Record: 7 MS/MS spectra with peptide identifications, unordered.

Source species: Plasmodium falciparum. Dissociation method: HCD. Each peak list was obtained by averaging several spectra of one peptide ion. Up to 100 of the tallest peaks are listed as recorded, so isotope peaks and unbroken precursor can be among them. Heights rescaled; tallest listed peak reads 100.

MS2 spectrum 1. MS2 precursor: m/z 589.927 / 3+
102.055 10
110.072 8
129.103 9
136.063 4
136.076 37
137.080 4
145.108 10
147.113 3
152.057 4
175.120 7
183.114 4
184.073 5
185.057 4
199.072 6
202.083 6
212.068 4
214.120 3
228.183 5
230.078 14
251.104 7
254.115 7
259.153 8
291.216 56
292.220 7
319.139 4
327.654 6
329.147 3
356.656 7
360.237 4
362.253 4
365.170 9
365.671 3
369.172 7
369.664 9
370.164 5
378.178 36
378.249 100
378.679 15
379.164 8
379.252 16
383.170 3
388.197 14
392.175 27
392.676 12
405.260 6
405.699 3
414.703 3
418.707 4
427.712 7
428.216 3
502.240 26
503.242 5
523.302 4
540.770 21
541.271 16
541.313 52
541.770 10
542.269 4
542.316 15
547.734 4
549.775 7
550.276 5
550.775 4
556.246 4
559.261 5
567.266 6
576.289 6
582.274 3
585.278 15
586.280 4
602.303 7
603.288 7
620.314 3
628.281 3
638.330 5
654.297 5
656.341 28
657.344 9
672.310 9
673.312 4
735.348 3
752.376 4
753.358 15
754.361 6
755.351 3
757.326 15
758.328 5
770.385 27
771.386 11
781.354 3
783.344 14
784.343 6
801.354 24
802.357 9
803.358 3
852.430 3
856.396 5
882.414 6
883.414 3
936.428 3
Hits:
- (itraq4)-NENTS(ph)EVNDYSK(itraq4) (confidence 0.90)
- (itraq4)-NENT(ph)SEVNDYSK(itraq4) (confidence 0.10)
Positional isomers that this scan does not fully resolve.
Mods: an iTRAQ 4-plex tag on the N-terminus, phosphorylation on S5 and an iTRAQ 4-plex tag on K12
Molecular formula: C64[13C]6H111N18[15N]2O31P
Peak identities (top candidate): 378.249 y2 | 291.216 y1 | 541.313 y3 | 136.076 imm. Y | 656.341 y4 | 770.385 y5 | 502.240 b3 | 801.354 b6-H3PO4 | 379.252 y2 isotope | 585.278 b4-H2O | 542.316 y3 isotope | 753.358 y5-NH3 | 230.078 internal-ND | 388.197 b2 | 771.386 y5 isotope | 102.055 imm. E | 145.108 intact tag | 657.344 y4 isotope | 802.357 b6-H3PO4 isotope | 672.310 b5-H3PO4 | 259.153 b1 | 603.288 b4 | 251.104 internal-YS | 292.220 y1 isotope | 202.083 internal-ND-CO | 754.361 y5-NH3 isotope | 503.242 b3 isotope | 638.330 y4-H2O | 586.280 b4-H2O isotope | 360.237 y2-H2O | 523.302 y3-H2O | 137.080 imm. Y isotope | 752.376 y5-H2O | 673.312 b5-H3PO4 isotope | 329.147 internal-VND | 803.358 b6-H3PO4 2nd isotope | 852.430 y6-NH3 | 214.120 internal-VN

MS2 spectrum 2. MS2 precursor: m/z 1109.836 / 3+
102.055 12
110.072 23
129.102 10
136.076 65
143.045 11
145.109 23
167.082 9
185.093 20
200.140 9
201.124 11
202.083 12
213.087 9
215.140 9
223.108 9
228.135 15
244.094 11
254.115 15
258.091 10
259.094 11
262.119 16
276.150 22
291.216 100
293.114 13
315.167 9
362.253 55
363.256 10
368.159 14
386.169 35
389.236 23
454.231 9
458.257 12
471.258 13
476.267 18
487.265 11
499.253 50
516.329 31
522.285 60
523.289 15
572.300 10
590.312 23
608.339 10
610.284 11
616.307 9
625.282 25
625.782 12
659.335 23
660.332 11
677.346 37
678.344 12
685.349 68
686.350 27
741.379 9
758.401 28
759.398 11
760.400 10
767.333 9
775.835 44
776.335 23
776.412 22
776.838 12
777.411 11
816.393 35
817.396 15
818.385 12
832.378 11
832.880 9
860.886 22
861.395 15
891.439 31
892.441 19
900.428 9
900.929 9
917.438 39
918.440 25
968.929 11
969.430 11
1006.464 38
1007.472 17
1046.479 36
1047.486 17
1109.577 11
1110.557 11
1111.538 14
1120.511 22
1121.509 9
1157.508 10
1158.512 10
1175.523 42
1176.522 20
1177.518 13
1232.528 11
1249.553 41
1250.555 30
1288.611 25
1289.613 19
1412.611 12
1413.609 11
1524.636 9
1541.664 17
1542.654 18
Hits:
- (itraq4)-MISNSVDDNEYEPSSNLLEETMYC(cam)AK(itraq4) (confidence 0.99)
Mods: an iTRAQ 4-plex tag on the N-terminus, carbamidomethylation on C24 and an iTRAQ 4-plex tag on K26
Molecular formula: C134[13C]6H219N33[15N]2O52S3
Peak identities: 291.216 y1 | 685.349 y4 | 136.076 imm. Y | 522.285 y3 | 362.253 y2 | 499.253 internal-PSSNL | 1175.523 y8 | 1249.553 b10 | 917.438 y6 | 1006.464 b8 | 677.346 b5 | 1046.479 y7 | 816.393 y5 | 386.169 internal-PSSN | 891.439 b7 | 1250.555 b10 isotope | 758.401 b6-H2O | 686.350 y4 isotope | 918.440 y6 isotope | 1288.611 y9 | 145.109 intact tag | 590.312 b4 | 659.335 b5-H2O | 389.236 b2 | 776.412 b6 | 276.150 b1 | 1120.511 b9 | 1176.522 y8 isotope | 185.093 internal-PS | 1289.613 y9 isotope | 892.441 b7 isotope | 1542.654 b12 isotope | 476.267 b3 | 1541.664 b12 | 1007.472 b8 isotope | 1047.486 y7 isotope | 228.135 internal-NL | 523.289 y3 isotope | 817.396 y5 isotope | 293.114 internal-EY | 1177.518 y8 2nd isotope | 678.344 b5 isotope | 102.055 imm. E | 202.083 internal-SN | 1412.611 b11 | 458.257 b3-H2O | 1413.609 b11 isotope | 1232.528 b10-NH3 | 259.094 internal-EE | 777.411 b6 isotope | 660.332 b5-H2O isotope | 759.398 b6-H2O isotope | 244.094 internal-NE | 201.124 internal-IS | 1158.512 y8-H2O isotope | 363.256 y2 isotope | 1157.508 y8-H2O | 760.400 b6-H2O 2nd isotope | 572.300 b4-H2O | 1524.636 b12-NH3 | 167.082 internal-PS-H2O | 315.167 internal-ISN | 200.140 internal-NL-CO | 1121.509 b9 isotope

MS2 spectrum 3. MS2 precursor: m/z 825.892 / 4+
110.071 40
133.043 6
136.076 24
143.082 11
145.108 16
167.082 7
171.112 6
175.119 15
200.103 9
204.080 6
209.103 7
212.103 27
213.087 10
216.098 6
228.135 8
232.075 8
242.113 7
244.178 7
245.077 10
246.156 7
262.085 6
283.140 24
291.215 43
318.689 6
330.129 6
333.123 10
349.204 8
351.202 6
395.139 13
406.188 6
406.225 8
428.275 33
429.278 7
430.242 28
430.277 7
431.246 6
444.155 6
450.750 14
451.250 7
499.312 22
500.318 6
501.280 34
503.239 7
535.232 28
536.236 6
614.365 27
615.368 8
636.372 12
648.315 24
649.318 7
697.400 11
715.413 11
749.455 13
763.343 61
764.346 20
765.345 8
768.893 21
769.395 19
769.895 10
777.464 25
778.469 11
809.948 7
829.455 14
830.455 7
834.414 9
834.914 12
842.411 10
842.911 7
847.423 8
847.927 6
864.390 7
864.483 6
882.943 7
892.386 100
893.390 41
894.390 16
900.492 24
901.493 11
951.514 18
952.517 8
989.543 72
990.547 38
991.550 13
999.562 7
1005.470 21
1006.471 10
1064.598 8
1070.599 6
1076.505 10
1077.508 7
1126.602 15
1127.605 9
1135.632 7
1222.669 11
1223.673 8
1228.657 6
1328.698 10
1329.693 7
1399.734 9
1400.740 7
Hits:
- (itraq4)-TC(cam)ELDELAAQTC(cam)AYMATTHPDFSILAAR (confidence 0.99)
Mods: an iTRAQ 4-plex tag on the N-terminus, carbamidomethylation on C2 and carbamidomethylation on C12
Molecular formula: C138[13C]3H222N37[15N]O47S3
Peak identities: 892.386 b6 | 989.543 y9 | 763.343 b5 | 893.390 b6 isotope | 110.071 imm. H | 990.547 y9 isotope | 535.232 b3 | 777.464 y7 | 136.076 imm. Y | 648.315 b4 | 1005.470 b7 | 764.346 b5 isotope | 145.108 intact tag | 894.390 b6 2nd isotope | 175.119 y1 | 1126.602 y10 | 991.550 y9 2nd isotope | 395.139 internal-C(cam)AY | 778.469 y7 isotope | 143.082 internal-AA | 245.077 internal-DE | 1076.505 b8 | 1006.471 b7 isotope | 333.123 internal-TC(cam)A | 1328.698 y12 | 213.087 internal-PD | 1399.734 y13 | 200.103 internal-AQ | 1127.605 y10 isotope | 847.423 y15(2+) | 232.075 internal-C(cam)A | 765.345 b5 2nd isotope | 1329.693 y12 isotope | 1077.508 b8 isotope | 864.390 a6 | 246.156 b1 | 1400.740 y13 isotope | 882.943 y16(2+) | 649.318 b4 isotope | 133.043 imm. C(cam) | 536.236 b3 isotope | 204.080 internal-C(cam)A-CO | 262.085 internal-TC(cam) | 847.927 y15(2+) isotope | 406.188 b2

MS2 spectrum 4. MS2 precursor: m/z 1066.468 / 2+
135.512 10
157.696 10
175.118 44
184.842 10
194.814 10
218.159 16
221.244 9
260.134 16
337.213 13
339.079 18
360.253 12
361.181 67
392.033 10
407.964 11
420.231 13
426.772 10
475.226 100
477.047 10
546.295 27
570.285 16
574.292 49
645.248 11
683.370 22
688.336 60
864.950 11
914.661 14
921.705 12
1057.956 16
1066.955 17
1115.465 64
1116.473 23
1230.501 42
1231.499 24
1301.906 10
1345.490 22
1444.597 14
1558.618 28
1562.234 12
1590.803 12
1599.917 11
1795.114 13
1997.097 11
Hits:
- (itraq4)-TDNVNVDDYNEQNYER (confidence 0.99)
Mods: an iTRAQ 4-plex tag on the N-terminus
Molecular formula: C85[13C]3H130N25[15N]O36
Peak identities: 475.226 b3 | 361.181 b2 | 1115.465 y8 | 688.336 b5 | 574.292 b4 | 175.118 y1 | 1230.501 y9 | 1558.618 y12 | 546.295 a4 | 1231.499 y9 isotope | 1116.473 y8 isotope | 1345.490 y10 | 1057.956 precursor-NH3(2+) | 218.159 a1 | 1444.597 y11

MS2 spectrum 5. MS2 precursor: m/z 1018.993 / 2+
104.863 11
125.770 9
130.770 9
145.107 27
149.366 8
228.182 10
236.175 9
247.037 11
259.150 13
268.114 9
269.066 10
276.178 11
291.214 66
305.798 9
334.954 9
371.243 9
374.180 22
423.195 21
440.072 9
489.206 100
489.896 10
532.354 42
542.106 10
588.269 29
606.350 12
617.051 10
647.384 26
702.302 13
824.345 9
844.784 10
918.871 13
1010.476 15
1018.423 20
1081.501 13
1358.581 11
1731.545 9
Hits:
- (itraq4)-NDDVNNSDMQIDLQK(itraq4) (confidence 0.99)
Mods: an iTRAQ 4-plex tag on the N-terminus and an iTRAQ 4-plex tag on K15
Molecular formula: C77[13C]6H137N23[15N]2O32S
Peak identities: 489.206 b3 | 291.214 y1 | 532.354 y3 | 588.269 b4 | 145.107 intact tag | 647.384 y4 | 374.180 b2 | 1010.476 precursor-NH3(2+) | 259.150 b1 | 702.302 b5

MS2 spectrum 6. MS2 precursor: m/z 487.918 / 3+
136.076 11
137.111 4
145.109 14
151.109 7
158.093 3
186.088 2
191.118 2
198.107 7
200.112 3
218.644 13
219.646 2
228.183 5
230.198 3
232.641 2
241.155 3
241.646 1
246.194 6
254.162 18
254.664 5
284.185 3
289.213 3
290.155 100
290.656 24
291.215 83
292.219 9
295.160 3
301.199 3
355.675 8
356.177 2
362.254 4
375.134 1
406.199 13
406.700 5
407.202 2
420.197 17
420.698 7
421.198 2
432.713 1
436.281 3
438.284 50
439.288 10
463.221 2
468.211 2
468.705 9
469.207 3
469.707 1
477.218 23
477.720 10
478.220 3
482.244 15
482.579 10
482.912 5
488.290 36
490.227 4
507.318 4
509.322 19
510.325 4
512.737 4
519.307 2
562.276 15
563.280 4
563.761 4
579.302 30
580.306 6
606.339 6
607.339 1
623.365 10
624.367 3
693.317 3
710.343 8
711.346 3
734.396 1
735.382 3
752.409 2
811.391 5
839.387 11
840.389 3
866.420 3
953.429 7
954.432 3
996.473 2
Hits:
- (itraq4)-RYDMENAFK(itraq4) (confidence 0.99)
Mods: an iTRAQ 4-plex tag on the N-terminus and an iTRAQ 4-plex tag on K9
Molecular formula: C59[13C]6H100N16[15N]2O18S
Source protein: Cytoadherence-linked asexual protein 3.1 (CLAG3.1, O77310)
Peak identities: 290.155 b3(2+) | 291.215 y1 | 438.284 y2 | 579.302 b3 | 290.656 b3(2+) isotope | 477.218 b6(2+) | 509.322 y3 | 420.197 b5(2+) | 482.244 precursor-NH3(3+) | 562.276 b3-NH3 | 145.109 intact tag | 839.387 b5 | 136.076 imm. Y | 477.720 b6(2+) isotope | 482.579 precursor-NH3(3+) isotope | 439.288 y2 isotope | 623.365 y4 | 292.219 y1 isotope | 468.705 b6-NH3(2+) | 710.343 b4 | 355.675 b4(2+) | 151.109 b1(2+) | 953.429 b6 | 420.698 b5(2+) isotope | 580.306 b3 isotope | 606.339 y4-NH3 | 811.391 a5 | 482.912 precursor-NH3(3+) 2nd isotope | 510.325 y3 isotope | 512.737 b7(2+) | 563.280 b3-NH3 isotope | 840.389 b5 isotope | 624.367 y4 isotope | 469.207 b6-NH3(2+) isotope | 711.346 b4 isotope | 735.382 y5-NH3 | 693.317 b4-NH3 | 436.281 a2 | 158.093 internal-NA-CO | 866.420 y6-NH3 | 478.220 b6(2+) 2nd isotope | 954.432 b6 isotope | 295.160 y6(3+) | 356.177 b4(2+) isotope | 468.211 b6-H2O(2+) | 232.641 b2(2+) | 421.198 b5(2+) 2nd isotope | 186.088 internal-NA | 752.409 y5 | 607.339 y4-NH3 isotope | 375.134 internal-MEN | 469.707 b6-NH3(2+) 2nd isotope | 734.396 y5-H2O

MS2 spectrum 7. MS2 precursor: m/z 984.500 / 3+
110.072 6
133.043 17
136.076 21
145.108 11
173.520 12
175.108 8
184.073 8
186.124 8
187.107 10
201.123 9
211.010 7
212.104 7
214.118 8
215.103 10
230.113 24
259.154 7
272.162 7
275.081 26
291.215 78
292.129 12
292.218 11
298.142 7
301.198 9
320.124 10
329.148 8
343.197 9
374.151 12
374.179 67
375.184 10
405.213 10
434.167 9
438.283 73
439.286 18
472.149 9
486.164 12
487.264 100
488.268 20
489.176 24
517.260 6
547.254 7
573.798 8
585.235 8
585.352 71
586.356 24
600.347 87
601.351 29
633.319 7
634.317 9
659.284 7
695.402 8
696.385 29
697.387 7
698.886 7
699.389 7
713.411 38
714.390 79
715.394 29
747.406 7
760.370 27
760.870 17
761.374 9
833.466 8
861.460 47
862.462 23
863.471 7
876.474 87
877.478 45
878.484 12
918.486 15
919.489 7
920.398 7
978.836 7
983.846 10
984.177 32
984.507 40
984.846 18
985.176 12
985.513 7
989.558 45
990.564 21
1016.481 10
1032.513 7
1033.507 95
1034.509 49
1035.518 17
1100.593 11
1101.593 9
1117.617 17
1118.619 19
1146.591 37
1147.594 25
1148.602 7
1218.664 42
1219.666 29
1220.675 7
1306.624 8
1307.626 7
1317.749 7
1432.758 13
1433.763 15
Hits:
- (itraq4)-NDIINFGDIC(cam)NVDVTQLYQFFK(itraq4) (confidence 0.99)
Mods: an iTRAQ 4-plex tag on the N-terminus, carbamidomethylation on C10 and an iTRAQ 4-plex tag on K22
Molecular formula: C129[13C]6H203N31[15N]2O39S
Peak identities: 487.264 b3 | 1033.507 b8 | 600.347 b4 | 876.474 y5 | 714.390 b5 | 291.215 y1 | 438.283 y2 | 585.352 y3 | 374.179 b2 | 1034.509 b8 isotope | 861.460 b6 | 877.478 y5 isotope | 989.558 y6 | 1218.664 y8 | 984.507 precursor(3+) | 713.411 y4 | 1146.591 b9 | 601.351 b4 isotope | 715.394 b5 isotope | 696.385 b5-H2O | 1219.666 y8 isotope | 275.081 internal-C(cam)N | 1147.594 b9 isotope | 586.356 y3 isotope | 230.113 internal-TQ | 489.176 internal-C(cam)NVD | 862.462 b6 isotope | 990.564 y6 isotope | 136.076 imm. Y | 488.268 b3 isotope | 1118.619 y7 isotope | 984.846 precursor(3+) isotope | 439.286 y2 isotope | 1117.617 y7 | 1035.518 b8 2nd isotope | 133.043 imm. C(cam) | 1433.763 y10 isotope | 918.486 b7 | 1432.758 y10 | 374.151 internal-C(cam)NV | 878.484 y5 2nd isotope | 292.129 internal-YQ | 985.176 precursor(3+) 2nd isotope | 145.108 intact tag | 292.218 y1 isotope | 1100.593 y7-NH3 | 215.103 internal-VD | 320.124 internal-FGD | 375.184 b2 isotope | 1016.481 b8-NH3 | 187.107 internal-VD-CO | 405.213 internal-QLY | 201.123 internal-VT | 434.167 internal-NFGD | 343.197 internal-TQL | 1101.593 y7-NH3 isotope | 214.118 internal-NV | 329.148 internal-NVD | 186.124 internal-NV-CO | 695.402 y4-H2O | 1306.624 b10 | 833.466 a6 | 697.387 b5-H2O isotope | 863.471 b6 2nd isotope | 985.513 precursor(3+) 3rd isotope | 1148.602 b9 2nd isotope | 1307.626 b10 isotope | 919.489 b7 isotope | 1220.675 y8 2nd isotope | 259.154 b1 | 212.104 internal-TQ-H2O